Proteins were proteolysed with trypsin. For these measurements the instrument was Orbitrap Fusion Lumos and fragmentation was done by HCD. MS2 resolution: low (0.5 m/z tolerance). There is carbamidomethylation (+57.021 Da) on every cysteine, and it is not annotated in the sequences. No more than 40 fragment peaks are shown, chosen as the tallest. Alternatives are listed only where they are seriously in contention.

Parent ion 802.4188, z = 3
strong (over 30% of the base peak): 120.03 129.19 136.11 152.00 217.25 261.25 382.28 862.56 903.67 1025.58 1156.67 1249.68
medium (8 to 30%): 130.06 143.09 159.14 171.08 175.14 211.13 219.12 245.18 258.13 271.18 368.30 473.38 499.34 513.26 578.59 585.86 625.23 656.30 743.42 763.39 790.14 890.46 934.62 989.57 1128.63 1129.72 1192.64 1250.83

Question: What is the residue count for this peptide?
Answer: It has 21 residues.

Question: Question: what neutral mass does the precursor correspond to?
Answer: The expression (m/z − 1.00728) × 3 evaluates to 2404.235 Da.

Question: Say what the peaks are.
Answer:
  261.25 y2
  473.38 y4
  743.42 y7
  1249.68 y11
  625.23 y11 2+
  271.18 b2
  368.30 b3
  763.39 b7
  382.28 b7 2+
  862.56 b8
  1025.58 b9
  513.26 b9 2+
  1156.67 b10
  129.19 y1-H2O
  120.03 imm(F)
  136.11 imm(Y)
  1250.83 y11 iso1

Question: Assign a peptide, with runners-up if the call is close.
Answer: NRPPQGLVYMPFFDAAQLVNK (very strong)